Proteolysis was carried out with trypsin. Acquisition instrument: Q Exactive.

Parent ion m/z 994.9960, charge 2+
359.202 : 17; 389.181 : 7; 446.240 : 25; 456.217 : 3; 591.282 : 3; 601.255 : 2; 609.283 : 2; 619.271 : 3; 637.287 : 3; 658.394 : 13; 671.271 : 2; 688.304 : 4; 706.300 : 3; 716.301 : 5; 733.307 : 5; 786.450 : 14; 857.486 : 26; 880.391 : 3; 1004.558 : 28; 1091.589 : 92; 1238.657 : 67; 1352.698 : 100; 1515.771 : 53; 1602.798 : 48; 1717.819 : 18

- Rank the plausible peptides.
  #1 LGTDSYNFSFAQVLSPSR (confidence 99%)

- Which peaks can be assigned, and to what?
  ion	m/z
y3	359.20
y4	446.24
y6	658.39
y7	786.45
y8	857.49
y9	1004.56
y10	1091.59
y11	1238.66
y12	1352.70
y13	1515.77
y14	1602.80
y15	1717.82
b6	637.29
b5-H2O	456.22
b6-H2O	619.27
b8-H2O	880.39